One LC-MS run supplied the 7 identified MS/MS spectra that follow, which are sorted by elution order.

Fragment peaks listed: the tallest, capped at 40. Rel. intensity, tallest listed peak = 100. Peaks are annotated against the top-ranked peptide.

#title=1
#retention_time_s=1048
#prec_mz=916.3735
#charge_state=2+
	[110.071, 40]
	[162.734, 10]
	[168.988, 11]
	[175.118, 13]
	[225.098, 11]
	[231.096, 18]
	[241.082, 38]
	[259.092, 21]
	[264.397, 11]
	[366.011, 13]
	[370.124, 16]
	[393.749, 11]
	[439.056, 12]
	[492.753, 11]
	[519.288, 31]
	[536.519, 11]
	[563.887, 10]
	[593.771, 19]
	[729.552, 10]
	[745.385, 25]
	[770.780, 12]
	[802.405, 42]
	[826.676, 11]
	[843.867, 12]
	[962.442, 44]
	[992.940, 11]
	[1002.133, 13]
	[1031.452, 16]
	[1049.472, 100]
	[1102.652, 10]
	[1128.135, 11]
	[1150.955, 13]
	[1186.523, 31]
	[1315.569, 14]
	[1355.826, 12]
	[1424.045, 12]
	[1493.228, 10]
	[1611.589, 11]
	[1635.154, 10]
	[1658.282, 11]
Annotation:
ion	m/z
y1	175.118
y5	519.288
y7	745.385
y8	802.405
y9	962.442
y10	1049.472
y11	1186.523
y11²⁺	593.771
y12	1315.569
b2	259.092
y10-H2O	1031.452
b2-H2O	241.082
b3-H2O	370.124
a2	231.096
internal HS	225.098
imm(H)	110.071
Rank 1: EEEEEHSC(cam)GPESGLSR - 0.99
Modifications: carbamidomethylation on C8
Order taken from the database: P10-E11, S12-S15

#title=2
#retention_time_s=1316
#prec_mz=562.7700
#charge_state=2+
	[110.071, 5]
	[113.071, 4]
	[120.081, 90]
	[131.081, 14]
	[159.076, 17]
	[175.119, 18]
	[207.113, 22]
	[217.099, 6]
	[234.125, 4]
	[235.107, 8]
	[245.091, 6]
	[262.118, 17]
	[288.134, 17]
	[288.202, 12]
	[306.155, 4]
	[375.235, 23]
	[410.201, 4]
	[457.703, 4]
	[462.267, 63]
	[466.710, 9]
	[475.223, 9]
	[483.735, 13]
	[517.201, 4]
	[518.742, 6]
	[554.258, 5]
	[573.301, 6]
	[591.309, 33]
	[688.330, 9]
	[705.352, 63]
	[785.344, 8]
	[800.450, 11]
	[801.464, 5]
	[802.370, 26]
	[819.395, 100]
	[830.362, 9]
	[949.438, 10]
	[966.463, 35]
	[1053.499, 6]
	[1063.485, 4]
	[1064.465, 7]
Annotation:
ion	m/z
y1	175.119
y2	288.202
y3	375.235
y4	462.267
y5	591.309
y6	705.352
y7	819.395
y7²⁺	410.201
y8	966.463
y8²⁺	483.735
y9	1053.499
b2	159.076
y5-H2O	573.301
y6-NH3	688.330
y7-NH3	802.370
y8-NH3	949.438
y8-NH3²⁺	475.223
y9-NH3²⁺	518.742
b3-H2O	288.134
b5-NH3	517.201
a2	131.081
p-NH3²⁺	554.258
internal SF-CO	207.113
internal SF-H2O	217.099
internal FN-CO	234.125
internal SF	235.107
internal FN	262.118
imm(F)	120.081
Rank 1: ASFNNESSLR - 0.99
Modifications: none
Order taken from the database: none

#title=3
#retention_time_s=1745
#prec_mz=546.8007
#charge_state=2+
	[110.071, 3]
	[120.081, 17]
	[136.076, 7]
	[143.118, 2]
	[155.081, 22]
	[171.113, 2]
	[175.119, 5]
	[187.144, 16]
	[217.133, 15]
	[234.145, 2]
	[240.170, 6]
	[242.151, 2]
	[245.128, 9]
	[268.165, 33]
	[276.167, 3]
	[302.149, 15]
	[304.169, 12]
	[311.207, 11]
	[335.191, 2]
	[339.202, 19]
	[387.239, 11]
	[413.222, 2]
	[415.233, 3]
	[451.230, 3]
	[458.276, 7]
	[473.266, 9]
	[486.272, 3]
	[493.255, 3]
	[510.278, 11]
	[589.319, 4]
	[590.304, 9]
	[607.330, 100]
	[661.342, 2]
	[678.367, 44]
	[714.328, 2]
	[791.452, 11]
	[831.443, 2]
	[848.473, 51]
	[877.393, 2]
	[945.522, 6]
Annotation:
ion	m/z
y1	175.119
y2	276.167
y3	413.222
y4	510.278
y5	607.330
y5²⁺	304.169
y6	678.367
y7	791.452
y8	848.473
y9	945.522
y9²⁺	473.266
b2	245.128
b3	302.149
b4	415.233
b5	486.272
y4-NH3	493.255
y5-H2O	589.319
y5-NH3	590.304
y6-NH3	661.342
y8-NH3	831.443
a2	217.133
a4	387.239
a5	458.276
internal GL-CO	143.118
internal PG	155.081
internal GL	171.113
internal GLA	242.151
internal PGL	268.165
internal PGLA	339.202
imm(H)	110.071
imm(F)	120.081
Rank 1: FPGLAPPHTR - 0.99
Modifications: none
Order taken from the database: none

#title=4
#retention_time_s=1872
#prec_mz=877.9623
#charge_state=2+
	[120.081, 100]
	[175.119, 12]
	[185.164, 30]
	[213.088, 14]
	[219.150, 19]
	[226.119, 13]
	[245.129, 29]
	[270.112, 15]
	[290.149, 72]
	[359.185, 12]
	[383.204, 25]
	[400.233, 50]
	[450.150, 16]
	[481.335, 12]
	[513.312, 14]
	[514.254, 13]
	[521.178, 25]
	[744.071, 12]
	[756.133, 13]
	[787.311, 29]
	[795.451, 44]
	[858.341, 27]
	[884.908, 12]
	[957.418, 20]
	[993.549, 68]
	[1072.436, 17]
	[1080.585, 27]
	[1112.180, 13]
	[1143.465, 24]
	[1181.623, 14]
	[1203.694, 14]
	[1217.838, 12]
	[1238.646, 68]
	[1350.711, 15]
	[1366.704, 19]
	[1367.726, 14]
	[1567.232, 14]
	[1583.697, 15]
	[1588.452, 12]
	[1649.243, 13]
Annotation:
ion	m/z
y1	175.119
y3	400.233
y4	513.312
y7	795.451
y9	993.549
y10	1080.585
y11	1181.623
y12	1238.646
y13	1366.704
b3	290.149
y3-NH3	383.204
internal PQ	226.119
imm(F)	120.081
Rank 1: AAFVQGTSPTPQGLPQR - 0.99
Modifications: none
Order taken from the database: A1-F3, P9-T10, P11-G13, P15-Q16

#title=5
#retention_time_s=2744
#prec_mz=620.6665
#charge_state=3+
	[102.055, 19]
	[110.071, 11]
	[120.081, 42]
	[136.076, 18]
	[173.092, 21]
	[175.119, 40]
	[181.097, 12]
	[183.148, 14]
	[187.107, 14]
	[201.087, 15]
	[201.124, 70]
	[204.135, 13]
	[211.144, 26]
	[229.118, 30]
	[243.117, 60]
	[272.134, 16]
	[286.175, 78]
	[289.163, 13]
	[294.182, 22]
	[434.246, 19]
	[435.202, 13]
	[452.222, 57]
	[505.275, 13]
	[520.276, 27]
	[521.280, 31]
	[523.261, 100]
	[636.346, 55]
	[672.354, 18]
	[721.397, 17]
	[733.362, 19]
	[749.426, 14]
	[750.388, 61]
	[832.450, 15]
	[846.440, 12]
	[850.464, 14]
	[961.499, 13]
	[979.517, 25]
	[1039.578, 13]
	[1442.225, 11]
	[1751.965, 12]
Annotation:
ion	m/z
y1	175.119
y2	289.163
y3	452.222
y4	523.261
y5	636.346
y6	750.388
b2	229.118
y2-NH3	272.134
y3-NH3	435.202
y6-NH3	733.362
y7-NH3	846.440
y12-NH3²⁺	672.354
b9-H2O	850.464
b10-H2O	979.517
a2	201.124
internal AT	173.092
imm(E)	102.055
imm(Y)	136.076
Rank 1: DLVATPGLTELNLAYNR - 0.90
Modifications: none
Order taken from the database: D1-L2, V3-L11

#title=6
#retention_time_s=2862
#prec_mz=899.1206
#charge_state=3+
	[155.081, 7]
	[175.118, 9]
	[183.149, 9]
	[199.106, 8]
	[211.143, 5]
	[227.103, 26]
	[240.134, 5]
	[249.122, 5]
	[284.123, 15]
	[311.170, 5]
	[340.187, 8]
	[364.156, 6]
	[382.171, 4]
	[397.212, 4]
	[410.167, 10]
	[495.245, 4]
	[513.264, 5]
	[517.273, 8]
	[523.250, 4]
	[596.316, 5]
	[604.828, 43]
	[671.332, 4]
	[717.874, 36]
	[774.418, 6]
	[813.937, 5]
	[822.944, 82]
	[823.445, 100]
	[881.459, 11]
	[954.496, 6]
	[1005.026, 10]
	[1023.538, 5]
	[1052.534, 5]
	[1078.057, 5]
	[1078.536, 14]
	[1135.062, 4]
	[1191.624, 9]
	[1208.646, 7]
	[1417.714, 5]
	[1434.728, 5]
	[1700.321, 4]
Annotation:
ion	m/z
y1	175.118
y5	517.273
y13	1208.646
y13²⁺	604.828
y15²⁺	717.874
y16²⁺	774.418
y17²⁺	822.944
y21²⁺	1078.057
y9-NH3	881.459
y11-NH3	1023.538
y13-NH3	1191.624
y13-NH3²⁺	596.316
y15-NH3	1417.714
y17-H2O²⁺	813.937
b5-H2O	410.167
b6-H2O	523.250
internal GP	155.081
internal PL-CO	183.149
internal PE-CO	199.106
internal PL	211.143
internal PE	227.103
internal PAA	240.134
internal FT	249.122
internal GPE	284.123
internal PAAA	311.170
internal PEI	340.187
y17²⁺ iso1	823.445
Rank 1: GSGPEIFTFDPLPEPAAAPAGRPSASR - 0.90
Modifications: none
Order taken from the database: G1-I6, F7-D10, P13-E14, P15-R22, P23-S26

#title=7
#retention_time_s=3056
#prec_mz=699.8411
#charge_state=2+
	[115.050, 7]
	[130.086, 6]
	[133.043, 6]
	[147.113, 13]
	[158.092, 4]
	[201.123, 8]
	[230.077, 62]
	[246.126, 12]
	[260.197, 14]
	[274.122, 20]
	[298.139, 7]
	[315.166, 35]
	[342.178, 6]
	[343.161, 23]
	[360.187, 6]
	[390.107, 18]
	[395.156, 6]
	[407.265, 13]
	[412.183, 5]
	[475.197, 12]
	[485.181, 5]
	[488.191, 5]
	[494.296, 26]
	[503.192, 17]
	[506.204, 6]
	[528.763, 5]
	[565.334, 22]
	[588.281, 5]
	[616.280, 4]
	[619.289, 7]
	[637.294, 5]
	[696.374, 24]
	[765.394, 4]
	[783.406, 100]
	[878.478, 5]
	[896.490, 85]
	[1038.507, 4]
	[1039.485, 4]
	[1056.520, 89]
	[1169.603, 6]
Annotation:
ion	m/z
y1	147.113
y2	260.197
y3	407.265
y4	494.296
y5	565.334
y6	696.374
y7	783.406
y8	896.490
y9	1056.520
y9²⁺	528.763
y10	1169.603
b2	115.050
b3	230.077
b4	343.161
b5	503.192
b6	616.280
y1-NH3	130.086
y7-H2O	765.394
y8-H2O	878.478
y9-H2O	1038.507
y9-NH3	1039.485
b5-H2O	485.181
a4	315.166
a5	475.197
a6	588.281
internal LS	201.123
internal LC(cam)-CO	246.126
internal LC(cam)	274.122
imm(C(cam))	133.043
Rank 1: GGDLC(cam)LSMASFLK - 0.99
Modifications: carbamidomethylation on C5
Order taken from the database: none

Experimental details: Sample conditions: run type: standard. Peptide fragmentation: HCD. Material: synthetic peptides.